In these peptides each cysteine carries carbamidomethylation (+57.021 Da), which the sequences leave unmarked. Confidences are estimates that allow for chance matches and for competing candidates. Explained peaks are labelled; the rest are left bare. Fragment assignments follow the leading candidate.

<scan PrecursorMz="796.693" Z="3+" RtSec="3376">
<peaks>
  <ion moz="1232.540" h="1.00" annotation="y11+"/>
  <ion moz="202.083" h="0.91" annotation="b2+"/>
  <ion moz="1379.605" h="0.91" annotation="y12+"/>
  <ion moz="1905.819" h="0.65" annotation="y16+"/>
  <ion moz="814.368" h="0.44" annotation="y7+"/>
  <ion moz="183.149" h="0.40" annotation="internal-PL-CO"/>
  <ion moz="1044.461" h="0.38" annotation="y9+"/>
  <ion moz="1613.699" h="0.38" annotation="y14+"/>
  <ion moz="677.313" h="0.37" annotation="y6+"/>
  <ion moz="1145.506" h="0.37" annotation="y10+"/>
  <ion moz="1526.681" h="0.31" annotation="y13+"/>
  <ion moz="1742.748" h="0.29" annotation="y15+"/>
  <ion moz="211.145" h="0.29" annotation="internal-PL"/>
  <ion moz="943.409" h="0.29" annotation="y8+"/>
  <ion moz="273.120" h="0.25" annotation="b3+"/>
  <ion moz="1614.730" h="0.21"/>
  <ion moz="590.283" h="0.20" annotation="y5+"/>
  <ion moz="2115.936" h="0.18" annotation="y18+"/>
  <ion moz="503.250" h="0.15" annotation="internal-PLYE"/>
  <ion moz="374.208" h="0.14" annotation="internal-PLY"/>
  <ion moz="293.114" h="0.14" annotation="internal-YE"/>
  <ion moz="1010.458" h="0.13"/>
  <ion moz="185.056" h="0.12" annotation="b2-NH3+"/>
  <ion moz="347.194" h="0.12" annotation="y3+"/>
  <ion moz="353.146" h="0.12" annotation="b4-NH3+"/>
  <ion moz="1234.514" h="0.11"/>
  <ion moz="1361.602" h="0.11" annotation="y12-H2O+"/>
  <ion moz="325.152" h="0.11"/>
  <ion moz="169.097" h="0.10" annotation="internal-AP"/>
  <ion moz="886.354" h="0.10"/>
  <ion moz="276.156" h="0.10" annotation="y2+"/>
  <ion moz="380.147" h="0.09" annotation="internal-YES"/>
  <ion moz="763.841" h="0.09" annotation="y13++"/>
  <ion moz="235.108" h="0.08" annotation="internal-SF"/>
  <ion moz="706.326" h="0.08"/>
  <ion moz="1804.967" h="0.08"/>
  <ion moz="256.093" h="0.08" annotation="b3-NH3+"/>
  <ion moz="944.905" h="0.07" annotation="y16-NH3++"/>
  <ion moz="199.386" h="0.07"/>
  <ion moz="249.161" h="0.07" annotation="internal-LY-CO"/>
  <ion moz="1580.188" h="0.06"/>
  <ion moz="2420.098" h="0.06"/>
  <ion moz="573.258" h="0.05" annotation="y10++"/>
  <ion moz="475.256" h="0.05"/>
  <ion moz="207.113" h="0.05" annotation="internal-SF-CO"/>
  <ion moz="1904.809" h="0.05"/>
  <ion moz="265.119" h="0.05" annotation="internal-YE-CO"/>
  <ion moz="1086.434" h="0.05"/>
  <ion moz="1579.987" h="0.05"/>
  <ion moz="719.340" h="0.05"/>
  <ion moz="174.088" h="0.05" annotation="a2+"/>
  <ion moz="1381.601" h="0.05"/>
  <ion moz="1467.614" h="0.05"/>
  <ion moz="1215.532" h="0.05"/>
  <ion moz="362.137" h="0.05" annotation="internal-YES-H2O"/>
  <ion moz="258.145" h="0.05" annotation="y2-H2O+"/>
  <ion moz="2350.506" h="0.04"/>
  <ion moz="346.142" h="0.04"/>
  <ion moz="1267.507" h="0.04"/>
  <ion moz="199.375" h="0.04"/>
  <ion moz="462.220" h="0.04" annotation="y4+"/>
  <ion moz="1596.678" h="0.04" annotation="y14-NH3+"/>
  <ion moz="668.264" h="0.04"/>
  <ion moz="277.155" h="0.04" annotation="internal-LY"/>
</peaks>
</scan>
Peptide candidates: {"SNAPLYESFFSTTEHSQDAEK": "almost certain, 99%"}
Modifications: none; Calculated mass: 2387.0553 Da; Cleavages seen: 17 of 20; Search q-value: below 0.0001; Source protein: Phenylalanine--tRNA ligase beta subunit (pheT, A0A0B7GSH2); Location: 101-121

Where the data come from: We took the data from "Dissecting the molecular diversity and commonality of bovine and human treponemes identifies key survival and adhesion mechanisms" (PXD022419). Sample conditions: organism: Treponema phagedenis; material: cell pellet. Proteins were proteolysed with trypsin. What were the spectra measured on? Q Exactive.